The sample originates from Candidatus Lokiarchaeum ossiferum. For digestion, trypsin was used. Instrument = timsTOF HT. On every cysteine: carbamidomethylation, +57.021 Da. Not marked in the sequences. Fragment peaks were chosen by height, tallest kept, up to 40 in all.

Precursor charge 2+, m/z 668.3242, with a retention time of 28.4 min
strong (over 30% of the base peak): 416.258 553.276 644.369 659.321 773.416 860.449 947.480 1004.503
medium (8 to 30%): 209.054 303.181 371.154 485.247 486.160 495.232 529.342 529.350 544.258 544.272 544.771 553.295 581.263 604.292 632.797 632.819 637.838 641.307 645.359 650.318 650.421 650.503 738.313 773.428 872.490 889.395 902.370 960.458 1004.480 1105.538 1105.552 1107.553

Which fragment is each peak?
y2 +QR (303.18), y3 +L (416.26), y4 +L (529.34), y5 +D (644.37), y6 +E (773.42), y7 +S (860.45), y8 +S (947.48), y9 +G (1004.50), y10 +T (1105.55), y10^2 (553.28), y10-18^2 (544.27), y10-17^2 (544.77), b4-18 (371.15), b9-18 (902.37), parent-18^2 (659.32)

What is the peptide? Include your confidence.
ETTGSSEDLLQR
Match confidence: 99%
Close rivals: none